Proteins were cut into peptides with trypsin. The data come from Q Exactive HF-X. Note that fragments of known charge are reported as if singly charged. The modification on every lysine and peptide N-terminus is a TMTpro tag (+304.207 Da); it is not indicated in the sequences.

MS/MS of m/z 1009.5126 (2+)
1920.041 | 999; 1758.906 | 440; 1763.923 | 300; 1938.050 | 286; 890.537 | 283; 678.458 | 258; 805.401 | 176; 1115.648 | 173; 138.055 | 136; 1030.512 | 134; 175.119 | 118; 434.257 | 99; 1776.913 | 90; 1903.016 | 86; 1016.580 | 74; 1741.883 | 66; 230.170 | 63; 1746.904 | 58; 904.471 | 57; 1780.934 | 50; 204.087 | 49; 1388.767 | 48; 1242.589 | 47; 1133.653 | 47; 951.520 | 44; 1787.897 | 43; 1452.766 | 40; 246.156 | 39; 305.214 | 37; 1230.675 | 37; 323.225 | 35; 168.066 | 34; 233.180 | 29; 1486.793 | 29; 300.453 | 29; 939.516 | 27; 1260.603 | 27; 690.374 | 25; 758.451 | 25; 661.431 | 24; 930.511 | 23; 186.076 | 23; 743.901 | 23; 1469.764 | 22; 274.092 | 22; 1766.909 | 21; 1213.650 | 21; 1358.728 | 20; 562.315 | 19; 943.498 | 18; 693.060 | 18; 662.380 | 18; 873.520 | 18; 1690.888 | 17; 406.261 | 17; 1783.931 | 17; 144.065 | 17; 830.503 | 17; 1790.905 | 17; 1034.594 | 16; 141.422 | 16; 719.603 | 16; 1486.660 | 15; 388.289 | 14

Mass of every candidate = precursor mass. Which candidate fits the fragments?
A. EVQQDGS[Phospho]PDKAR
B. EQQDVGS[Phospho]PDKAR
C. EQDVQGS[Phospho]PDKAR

Best fit: B

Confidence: 99%
Fragment annotation: y5 = 890.537, y3 = 678.458, b4 = 805.401, y8-H3PO4 = 1115.648, b7-H3PO4 = 1030.512, y1 = 175.119, b1 = 434.257, y7-H3PO4 = 1016.580, b5 = 904.471, b9-H3PO4 = 1242.589, y2 = 246.156, intact tag = 305.214, y9-H3PO4 = 1230.675, y11-H3PO4 = 1486.793, b3 = 690.374, y3-NH3 = 661.431, y11-H3PO4++ = 743.901, y10-H3PO4 = 1358.728, b2 = 562.315, a3 = 662.380, a1 = 406.261